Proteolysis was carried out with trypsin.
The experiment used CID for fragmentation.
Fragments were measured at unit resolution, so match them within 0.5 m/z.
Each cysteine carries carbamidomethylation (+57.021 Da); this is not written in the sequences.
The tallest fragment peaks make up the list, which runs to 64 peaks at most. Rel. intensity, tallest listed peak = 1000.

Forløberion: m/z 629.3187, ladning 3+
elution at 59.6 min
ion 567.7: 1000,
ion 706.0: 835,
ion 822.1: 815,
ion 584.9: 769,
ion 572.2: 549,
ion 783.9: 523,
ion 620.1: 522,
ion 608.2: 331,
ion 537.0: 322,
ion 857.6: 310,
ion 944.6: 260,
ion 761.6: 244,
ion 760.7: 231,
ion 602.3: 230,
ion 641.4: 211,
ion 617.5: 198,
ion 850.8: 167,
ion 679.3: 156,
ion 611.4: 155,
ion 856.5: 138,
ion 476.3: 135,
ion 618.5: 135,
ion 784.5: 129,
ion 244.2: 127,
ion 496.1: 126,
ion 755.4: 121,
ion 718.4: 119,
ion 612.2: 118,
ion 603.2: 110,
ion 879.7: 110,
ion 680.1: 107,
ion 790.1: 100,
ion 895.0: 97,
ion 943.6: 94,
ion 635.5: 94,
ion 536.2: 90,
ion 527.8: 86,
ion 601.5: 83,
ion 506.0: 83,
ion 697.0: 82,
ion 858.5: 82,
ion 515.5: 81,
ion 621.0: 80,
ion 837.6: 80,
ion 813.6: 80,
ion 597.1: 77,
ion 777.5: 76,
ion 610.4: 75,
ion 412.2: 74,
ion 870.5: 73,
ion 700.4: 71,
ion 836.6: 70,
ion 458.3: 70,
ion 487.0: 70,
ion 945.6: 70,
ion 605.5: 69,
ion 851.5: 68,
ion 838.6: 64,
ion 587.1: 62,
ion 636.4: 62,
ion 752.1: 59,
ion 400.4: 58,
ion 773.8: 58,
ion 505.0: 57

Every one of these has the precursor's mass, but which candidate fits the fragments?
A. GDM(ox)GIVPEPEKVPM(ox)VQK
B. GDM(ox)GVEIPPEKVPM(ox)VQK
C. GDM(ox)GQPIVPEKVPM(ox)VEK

(B)
Matching b and y ions: 7 for A, 12 for B and 9 for C.

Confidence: 0.99
Ions assigned: 536.2 [y9^2]; 584.9 [y10^2]; 641.4 [y11^2]; 706.0 [y12^2]; 755.4 [y13^2]; 783.9 [y14^2]; 857.6 [y15^2]; 572.2 [y15^3]; 610.4 [y16^3]; 476.3 [b5]; 718.4 [b7]; 870.5 [b16^2]; 458.3 [b5-H2O]